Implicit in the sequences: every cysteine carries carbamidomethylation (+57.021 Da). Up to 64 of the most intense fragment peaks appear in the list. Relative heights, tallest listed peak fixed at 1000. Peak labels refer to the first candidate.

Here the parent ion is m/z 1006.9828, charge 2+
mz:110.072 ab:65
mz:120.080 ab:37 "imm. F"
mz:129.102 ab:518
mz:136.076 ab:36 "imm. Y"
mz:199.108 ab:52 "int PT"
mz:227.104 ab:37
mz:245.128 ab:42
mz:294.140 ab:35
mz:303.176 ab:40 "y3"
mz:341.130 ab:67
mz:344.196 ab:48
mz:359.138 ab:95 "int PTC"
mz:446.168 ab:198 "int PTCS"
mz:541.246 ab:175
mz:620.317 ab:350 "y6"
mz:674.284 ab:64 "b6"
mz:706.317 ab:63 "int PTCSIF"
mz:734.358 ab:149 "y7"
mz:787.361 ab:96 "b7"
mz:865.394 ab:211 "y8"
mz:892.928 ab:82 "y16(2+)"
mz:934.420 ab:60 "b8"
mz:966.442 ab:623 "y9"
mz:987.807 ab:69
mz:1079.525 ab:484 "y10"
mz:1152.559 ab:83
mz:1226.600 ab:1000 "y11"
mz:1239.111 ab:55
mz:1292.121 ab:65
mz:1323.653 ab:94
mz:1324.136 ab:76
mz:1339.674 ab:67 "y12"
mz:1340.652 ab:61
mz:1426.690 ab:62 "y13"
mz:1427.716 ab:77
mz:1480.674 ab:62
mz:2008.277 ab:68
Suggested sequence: LDPTCSIFITMNPGYAGR [firm]
Mass error: +0.7 ppm; From protein: Dynein, axonemal, heavy chain 3, isoform D (Dnah3, Q9VZ77); Position in protein: 1750-1767; Order taken from the database: L1-D2, P3-C5, P13-Y15, A16-R18

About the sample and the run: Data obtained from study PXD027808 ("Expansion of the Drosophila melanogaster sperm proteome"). The sample comes from Drosophila melanogaster. Conditions of this sample: strain: w1118; material: sperm from seminal vesicles; time: 7 days old; medium: cornmeal medium. Proteolytic enzyme: trypsin. Spectrometer: Q Exactive.